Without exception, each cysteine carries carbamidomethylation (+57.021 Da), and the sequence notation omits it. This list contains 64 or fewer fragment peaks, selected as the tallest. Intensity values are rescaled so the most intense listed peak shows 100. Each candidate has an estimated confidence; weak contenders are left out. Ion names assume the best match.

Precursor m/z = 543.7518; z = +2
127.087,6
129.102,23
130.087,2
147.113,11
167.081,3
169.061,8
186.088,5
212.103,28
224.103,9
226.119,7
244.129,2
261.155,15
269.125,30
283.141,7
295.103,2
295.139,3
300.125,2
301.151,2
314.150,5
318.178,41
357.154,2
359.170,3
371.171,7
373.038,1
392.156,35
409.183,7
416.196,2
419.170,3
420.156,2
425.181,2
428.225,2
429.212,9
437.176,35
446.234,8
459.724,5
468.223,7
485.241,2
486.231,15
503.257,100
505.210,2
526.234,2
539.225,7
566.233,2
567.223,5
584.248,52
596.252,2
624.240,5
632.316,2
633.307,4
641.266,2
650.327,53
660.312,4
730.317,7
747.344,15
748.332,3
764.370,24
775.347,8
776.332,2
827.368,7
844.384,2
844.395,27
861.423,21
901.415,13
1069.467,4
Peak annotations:
147.11	y1 +K
261.16	y2 +N
318.18	y3 +G
446.23	y4 +Q
503.26	y5 +G
650.33	y6 +F
764.37	y7 +N
861.42	y8 +P
459.72	y9 2+ +G
169.06	b2 +(-17.03)-QG
437.18	b5 +GPN
584.25	b6 +F
641.27	b7 +G
129.10	y1-H2O
130.09	y1-NH3
244.13	y2-NH3
301.15	y3-NH3
428.23	y4-H2O
429.21	y4-NH3
486.23	y5-NH3
633.31	y6-NH3
747.34	y7-NH3
844.40	y8-NH3
901.42	y9-NH3
419.17	b5-H2O
420.16	b5-NH3
566.23	b6-H2O
567.22	b6-NH3
624.24	b7-NH3
409.18	a5
186.09	int(GQ)
212.10	int(PN)
269.13	int(GPN)
357.15	int(GQGN)
359.17	int(PNF)
416.20	int(GPNF)
Putative peptide: (-17.03)-QGGPNFGQGNK
Reliability: firm
Formula: C46H67N15O16
Monoisotopic mass: 1085.4890 Da
Precursor mass error: +0.0 ppm
Share of listed intensity explained: 80%
Bonds covered: 9 of 10
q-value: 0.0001
Protein match: Hrp65 protein-like (LOC113497793, A0A7E5VYF5)
Taxon: Trichoplusia ni

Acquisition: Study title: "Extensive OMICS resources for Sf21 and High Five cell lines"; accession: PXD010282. Species in the dataset: Spodoptera frugiperda and Trichoplusia ni. Conditions of this sample: strain: High Five; material: cells; extract: tryptic peptides, high pH reversed-phase prefractionated; method: MaxQuant Andromeda peak list, HCD FTMS. Cleaved with trypsin. Note that fragments of known charge are reported as if singly charged.